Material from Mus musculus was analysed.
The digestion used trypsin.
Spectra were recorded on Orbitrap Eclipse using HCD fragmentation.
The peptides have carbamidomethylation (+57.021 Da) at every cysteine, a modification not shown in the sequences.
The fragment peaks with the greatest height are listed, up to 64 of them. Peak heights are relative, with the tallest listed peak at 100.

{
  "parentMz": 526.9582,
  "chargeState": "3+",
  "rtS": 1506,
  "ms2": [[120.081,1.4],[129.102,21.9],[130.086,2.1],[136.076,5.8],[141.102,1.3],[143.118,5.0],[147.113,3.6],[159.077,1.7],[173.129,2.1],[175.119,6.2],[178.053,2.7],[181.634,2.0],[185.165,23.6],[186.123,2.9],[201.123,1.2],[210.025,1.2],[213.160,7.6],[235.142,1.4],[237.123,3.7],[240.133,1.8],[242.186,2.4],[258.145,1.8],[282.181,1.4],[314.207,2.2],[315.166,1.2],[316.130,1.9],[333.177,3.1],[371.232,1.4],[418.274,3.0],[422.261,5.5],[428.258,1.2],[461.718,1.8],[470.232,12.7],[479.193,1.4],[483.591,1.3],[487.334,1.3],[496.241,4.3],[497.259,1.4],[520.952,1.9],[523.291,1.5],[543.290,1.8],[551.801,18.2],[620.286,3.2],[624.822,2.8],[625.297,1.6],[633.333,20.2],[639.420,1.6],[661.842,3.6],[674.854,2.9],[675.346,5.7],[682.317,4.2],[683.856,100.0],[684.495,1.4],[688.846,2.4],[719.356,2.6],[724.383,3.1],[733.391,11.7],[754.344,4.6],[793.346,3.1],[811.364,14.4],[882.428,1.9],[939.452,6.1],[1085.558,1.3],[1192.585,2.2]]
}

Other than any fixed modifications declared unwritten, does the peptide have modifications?
Negative.

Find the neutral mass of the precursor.
1577.853 Da, found by subtracting 1.00728 from the m/z and multiplying the difference by 3.

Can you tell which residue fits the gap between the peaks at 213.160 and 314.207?
For a gap of 101.047, the match is threonine (T), with residue mass 101.048.

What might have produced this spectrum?
LVTYGSDRAEALKR, probability 99%

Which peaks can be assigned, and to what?
m/z 175.119: y1
m/z 487.334: y4
m/z 422.261: y7^2
m/z 523.291: y9^2
m/z 551.801: y10^2
m/z 633.333: y11^2
m/z 683.856: y12^2
m/z 733.391: y13^2
m/z 213.160: b2
m/z 314.207: b3
m/z 543.290: y10-NH3^2
m/z 624.822: y11-NH3^2
m/z 674.854: y12-H2O^2
m/z 675.346: y12-NH3^2
m/z 724.383: y13-H2O^2
m/z 185.165: a2
m/z 520.952: precursor-H2O^3
m/z 173.129: int. VT-CO
m/z 201.123: int. VT
m/z 242.186: int. LK
m/z 136.076: immonium Y

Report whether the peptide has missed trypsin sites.
Total missed: 2 (after R8 and K13).

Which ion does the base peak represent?
The signal at m/z 683.856 corresponds to y12^2, namely the last 12 residues (TYGSDRAEALKR), charge 2+.

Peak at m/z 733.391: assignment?
Ion: y13^2. m/z: 733.391. Corresponds to the last 13 residues (VTYGSDRAEALKR), charge 2+.

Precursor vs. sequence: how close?
The mass error is +0.1 ppm, as the calculated m/z is 526.9581.